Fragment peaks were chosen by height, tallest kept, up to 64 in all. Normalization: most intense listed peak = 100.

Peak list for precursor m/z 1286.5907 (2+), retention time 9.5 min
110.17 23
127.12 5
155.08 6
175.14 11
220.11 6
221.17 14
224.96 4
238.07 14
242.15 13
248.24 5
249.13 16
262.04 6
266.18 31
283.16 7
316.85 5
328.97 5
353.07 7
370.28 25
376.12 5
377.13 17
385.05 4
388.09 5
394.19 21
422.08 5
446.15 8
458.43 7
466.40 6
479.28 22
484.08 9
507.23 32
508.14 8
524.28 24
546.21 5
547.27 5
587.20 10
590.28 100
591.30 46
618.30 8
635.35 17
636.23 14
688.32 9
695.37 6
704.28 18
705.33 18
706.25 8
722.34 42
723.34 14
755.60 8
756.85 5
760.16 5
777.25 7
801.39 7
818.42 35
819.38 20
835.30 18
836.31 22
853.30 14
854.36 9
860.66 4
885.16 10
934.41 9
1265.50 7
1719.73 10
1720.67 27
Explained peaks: y1 +R = 175.14, y2 +S = 262.04, y6 = 590.28, y8 +LD = 818.42, y17 = 1719.73, y17²⁺ = 860.66, b2 +LQ = 242.15, b3 +Q = 370.28, b4 +H = 507.23, b5 +Q = 635.35, b6 +S = 722.34, b7 +M = 853.30, b17²⁺ = 934.41, y7-NH3 = 688.32, y8-NH3 = 801.39, b2-NH3 = 224.96, b3-NH3 = 353.07, b5-NH3 = 618.30, b6-H2O = 704.28, b7-H2O = 835.30, b7-NH3 = 836.31, a4 = 479.28, y7 or b6-NH3 = 705.33, imm(H) = 110.17, b4 isotope = 508.14, y6 isotope = 591.30, b6 isotope = 723.34, y8 isotope = 819.38, b7 isotope = 854.36
Rank 1: LQQHQSMPGTMAEAEDLDGGTLSR
Probability: 0.99
PTMs: none
Molecular formula: C104H170N32O40S2
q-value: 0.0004
Measured neutral mass: 2571.167 Da

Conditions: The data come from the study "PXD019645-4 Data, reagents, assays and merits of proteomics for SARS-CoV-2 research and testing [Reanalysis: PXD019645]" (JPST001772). Cleavage enzyme: trypsin. Instrument used: Orbitrap Fusion Lumos. Fragment masses are of low resolution, good to about 0.5 m/z.